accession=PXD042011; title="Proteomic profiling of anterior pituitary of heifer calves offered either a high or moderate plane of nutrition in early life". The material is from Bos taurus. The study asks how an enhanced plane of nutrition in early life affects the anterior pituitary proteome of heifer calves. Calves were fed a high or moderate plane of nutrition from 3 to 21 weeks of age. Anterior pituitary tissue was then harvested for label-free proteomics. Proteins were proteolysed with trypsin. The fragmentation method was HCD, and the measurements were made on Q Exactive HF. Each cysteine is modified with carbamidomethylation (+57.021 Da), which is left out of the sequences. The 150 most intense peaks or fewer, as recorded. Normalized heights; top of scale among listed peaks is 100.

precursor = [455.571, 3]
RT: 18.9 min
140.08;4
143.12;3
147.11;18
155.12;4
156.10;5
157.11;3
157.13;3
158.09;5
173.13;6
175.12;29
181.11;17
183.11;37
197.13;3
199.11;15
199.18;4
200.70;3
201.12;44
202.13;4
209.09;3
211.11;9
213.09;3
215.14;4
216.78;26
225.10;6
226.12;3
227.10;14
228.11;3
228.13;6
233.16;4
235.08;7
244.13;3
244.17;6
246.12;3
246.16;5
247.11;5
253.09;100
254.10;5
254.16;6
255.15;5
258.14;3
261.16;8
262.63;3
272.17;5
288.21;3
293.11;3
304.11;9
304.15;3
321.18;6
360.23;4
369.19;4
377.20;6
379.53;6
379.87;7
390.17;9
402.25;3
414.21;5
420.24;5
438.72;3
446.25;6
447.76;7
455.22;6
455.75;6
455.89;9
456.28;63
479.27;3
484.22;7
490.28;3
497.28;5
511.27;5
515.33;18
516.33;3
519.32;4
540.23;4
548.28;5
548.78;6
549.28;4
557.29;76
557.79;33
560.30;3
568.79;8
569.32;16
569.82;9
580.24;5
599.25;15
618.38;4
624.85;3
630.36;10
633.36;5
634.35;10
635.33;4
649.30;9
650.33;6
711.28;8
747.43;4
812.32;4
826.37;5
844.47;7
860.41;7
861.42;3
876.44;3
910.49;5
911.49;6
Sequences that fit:
  EVPEYLHHVNK | 0.90
Mods: none | Monoisotopic mass: 1363.6884 Da | Cleavages seen: 8 of 10 | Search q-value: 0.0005 | Source protein: Cullin-4B (CUL4B, A0AAA9T9F6) | Order not fixed by the main ion series: E1-V2, P3-E4
What each peak is:
201.12	a2
147.11	y1
634.35	y5
211.11	b2-H2O
568.79	y9^2+
261.16	y2
379.87	y9^3+ isotope
379.53	y9^3+
497.28	y4
910.49	y7
511.27	y8-H2O^2+
202.13	a2 isotope
747.43	y6
360.23	y3
479.27	y4-H2O